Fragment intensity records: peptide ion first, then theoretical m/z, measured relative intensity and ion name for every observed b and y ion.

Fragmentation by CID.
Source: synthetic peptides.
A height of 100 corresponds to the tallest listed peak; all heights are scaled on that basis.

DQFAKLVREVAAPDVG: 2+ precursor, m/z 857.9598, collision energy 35
387.187 | 40 = y4
391.161 | 6 = b3
458.225 | 14 = y5
462.198 | 3 = b4
529.262 | 3 = y6
544.298 | 2 = b9(2+)
590.293 | 2 = b5
593.833 | 2 = b10(2+)
627.364 | 2 = y12(2+)
628.330 | 3 = y7
629.351 | 7 = b11(2+)
662.883 | 2 = y13(2+)
664.870 | 24 = b12(2+)
703.377 | 7 = b6
713.396 | 10 = b13(2+)
736.417 | 5 = y14(2+)
757.373 | 3 = y8
770.910 | 91 = b14(2+)
800.446 | 26 = y15(2+)
802.446 | 9 = b7
820.444 | 43 = b15(2+)
913.474 | 14 = y9
958.547 | 4 = b8
1012.542 | 13 = y10
1087.589 | 5 = b9
1125.626 | 14 = y11
1186.658 | 26 = b10
1253.721 | 6 = y12
1257.695 | 41 = b11
1324.758 | 3 = y13
1328.732 | 100 = b12

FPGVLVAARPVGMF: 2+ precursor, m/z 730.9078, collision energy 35
245.128 | 4 = b2
297.127 | 3 = y2
302.150 | 8 = b3
354.148 | 2 = y3
389.207 | 3 = y7(2+)
401.218 | 28 = b4
424.726 | 1 = y8(2+)
456.277 | 7 = b9(2+)
474.260 | 6 = y9(2+)
504.803 | 3 = b10(2+)
514.302 | 36 = b5
530.802 | 2 = y10(2+)
550.269 | 62 = y5
554.337 | 20 = b11(2+)
580.336 | 2 = y11(2+)
582.848 | 15 = b12(2+)
608.847 | 11 = y12(2+)
613.371 | 45 = b6
648.368 | 69 = b13(2+)
657.374 | 31 = y13(2+)
684.408 | 27 = b7
706.370 | 41 = y6
755.445 | 14 = b8
777.408 | 62 = y7
848.445 | 99 = y8
911.546 | 87 = b9
947.513 | 92 = y9
1008.599 | 1 = b10
1060.597 | 100 = y10
1107.667 | 24 = b11
1159.666 | 5 = y11
1164.689 | 7 = b12
1216.687 | 17 = y12
1295.729 | 2 = b13
1313.740 | 1 = y13

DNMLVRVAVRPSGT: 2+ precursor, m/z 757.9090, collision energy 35
230.077 | 1 = b2
361.118 | 4 = b3
474.202 | 2 = b4
499.776 | 2 = b9(2+)
517.273 | 2 = y5
577.854 | 12 = y11(2+)
616.341 | 2 = y6
626.353 | 1 = b11(2+)
643.374 | 2 = y12(2+)
669.869 | 9 = b12(2+)
687.378 | 4 = y7
698.380 | 7 = b13(2+)
700.396 | 100 = y13(2+)
729.371 | 4 = b6
786.447 | 5 = y8
899.477 | 2 = b8
998.545 | 4 = b9

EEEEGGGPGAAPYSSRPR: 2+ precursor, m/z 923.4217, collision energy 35
272.172 | 5 = y2
388.135 | 1 = b3
502.767 | 2 = y9(2+)
515.305 | 4 = y4
574.199 | 2 = b5
579.804 | 15 = y11(2+)
602.337 | 4 = y5
631.221 | 2 = b6
636.826 | 11 = y13(2+)
665.337 | 100 = y14(2+)
688.242 | 4 = b7
729.858 | 44 = y15(2+)
765.400 | 3 = y6
785.295 | 17 = b8
787.840 | 1 = b16(2+)
794.379 | 65 = y16(2+)
842.316 | 3 = b9
858.900 | 68 = y17(2+)
862.453 | 23 = y7
913.353 | 3 = b10
933.490 | 6 = y8
984.391 | 3 = b11
1004.527 | 2 = y9
1061.549 | 1 = y10
1158.601 | 2 = y11
1329.666 | 1 = y14
1574.672 | 6 = b16
1671.724 | 3 = b17

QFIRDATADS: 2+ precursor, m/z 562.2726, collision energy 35
221.077 | 11 = y2
276.134 | 3 = b2
292.114 | 4 = y3
330.677 | 2 = b5(2+)
366.195 | 2 = b6(2+)
368.167 | 3 = y7(2+)
389.218 | 4 = b3
393.162 | 9 = y4
416.719 | 3 = b7(2+)
424.709 | 3 = y8(2+)
452.238 | 9 = b8(2+)
464.199 | 7 = y5
498.243 | 7 = y9(2+)
509.751 | 100 = b9(2+)
545.319 | 80 = b4
579.226 | 2 = y6
660.346 | 5 = b5
731.383 | 13 = b6
735.327 | 10 = y7
832.431 | 12 = b7
848.411 | 9 = y8
903.468 | 20 = b8
1018.495 | 2 = b9

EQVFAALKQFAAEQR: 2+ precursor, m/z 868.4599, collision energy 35
258.108 | 3 = b2
303.178 | 18 = y2
357.177 | 3 = b3
432.220 | 6 = y3
503.257 | 12 = y4
504.245 | 3 = b4
574.294 | 18 = y5
575.282 | 6 = b5
581.322 | 3 = y10(2+)
616.841 | 6 = y11(2+)
646.320 | 15 = b6
690.375 | 27 = y12(2+)
717.375 | 6 = b13(2+)
721.363 | 39 = y6
739.909 | 30 = y13(2+)
759.404 | 21 = b7
781.404 | 9 = b14(2+)
803.939 | 36 = y14(2+)
849.421 | 100 = y7
887.499 | 6 = b8
977.516 | 73 = y8
1015.557 | 15 = b9
1090.600 | 55 = y9
1161.637 | 58 = y10
1162.625 | 15 = b10
1232.675 | 27 = y11
1233.663 | 12 = b11
1304.700 | 9 = b12
1379.743 | 21 = y12
1433.742 | 12 = b13
1478.811 | 6 = y13
1561.801 | 6 = b14
1606.870 | 3 = y14

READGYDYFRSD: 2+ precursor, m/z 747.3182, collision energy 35
286.151 | 2 = b2
357.188 | 4 = b3
377.178 | 2 = y3
401.672 | 3 = y6(2+)
472.215 | 81 = b4
485.699 | 3 = b8(2+)
524.246 | 2 = y4
529.237 | 3 = b5
559.233 | 2 = b9(2+)
569.228 | 1 = y9(2+)
637.283 | 28 = b10(2+)
669.268 | 6 = y11(2+)
680.799 | 28 = b11(2+)
687.310 | 94 = y5
692.300 | 4 = b6
802.337 | 5 = y6
807.327 | 75 = b7
965.400 | 2 = y7
970.390 | 11 = b8
1022.421 | 100 = y8
1117.458 | 7 = b9
1137.448 | 4 = y9
1208.485 | 4 = y10
1337.528 | 4 = y11

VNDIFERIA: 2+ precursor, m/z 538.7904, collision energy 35
203.139 | 3 = y2
214.119 | 12 = b2
244.645 | 4 = y4(2+)
329.146 | 28 = b3
359.240 | 26 = y3
432.235 | 1 = y7(2+)
437.725 | 17 = b7(2+)
442.230 | 45 = b4
488.283 | 39 = y4
489.256 | 22 = y8(2+)
494.267 | 84 = b8(2+)
589.298 | 17 = b5
635.351 | 100 = y5
718.341 | 7 = b6
748.435 | 17 = y6
863.462 | 44 = y7
874.442 | 22 = b7
977.505 | 9 = y8